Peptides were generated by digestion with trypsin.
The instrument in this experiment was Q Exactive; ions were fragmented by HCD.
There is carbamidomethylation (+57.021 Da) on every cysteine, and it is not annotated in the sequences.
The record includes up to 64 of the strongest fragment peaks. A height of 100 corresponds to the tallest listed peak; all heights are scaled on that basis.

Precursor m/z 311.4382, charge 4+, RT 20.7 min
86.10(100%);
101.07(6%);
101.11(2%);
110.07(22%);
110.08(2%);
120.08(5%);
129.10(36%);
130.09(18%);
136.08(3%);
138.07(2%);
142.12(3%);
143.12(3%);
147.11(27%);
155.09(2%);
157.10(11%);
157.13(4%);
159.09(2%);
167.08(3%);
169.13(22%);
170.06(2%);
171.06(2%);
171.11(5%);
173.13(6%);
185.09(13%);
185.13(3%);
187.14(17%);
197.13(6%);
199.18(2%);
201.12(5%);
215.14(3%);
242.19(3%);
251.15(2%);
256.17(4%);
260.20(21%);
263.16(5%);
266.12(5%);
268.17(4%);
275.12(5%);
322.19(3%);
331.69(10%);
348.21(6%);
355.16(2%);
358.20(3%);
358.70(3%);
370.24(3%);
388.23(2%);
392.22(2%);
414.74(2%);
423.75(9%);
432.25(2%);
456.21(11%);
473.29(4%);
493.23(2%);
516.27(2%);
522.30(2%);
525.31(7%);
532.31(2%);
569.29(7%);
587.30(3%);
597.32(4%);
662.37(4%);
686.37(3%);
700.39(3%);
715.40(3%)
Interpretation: ISPVALHHQLK - confident
PTMs: none; Matched intensity: 79%; Precursor neutral mass: 1241.724 Da; Order not fixed by the main ion series: I1-S2, H8-Q9
Peaks accounted for:
86.10,imm L/I
101.07,imm Q
101.11,imm K
110.07,imm H
129.10,y1-H2O
130.09,y1-NH3
143.12,VA-CO internal
147.11,y1
157.10,SP-CO internal
157.13,AL-CO internal
167.08,SP-H2O internal
169.13,PV-CO internal
171.11,VA internal
173.13,a2
185.09,SP internal
185.13,AL internal
197.13,PV internal
201.12,b2
242.19,y2-H2O
251.15,LH internal
260.20,y2
263.16,y4++
266.12,HQ internal
268.17,PVA internal
275.12,HH internal
322.19,ALH internal
331.69,y5++
348.21,y9+++
370.24,y3-H2O
388.23,y6++
423.75,y7++
473.29,y8++
516.27,LHHQ internal
525.31,y4
662.37,y5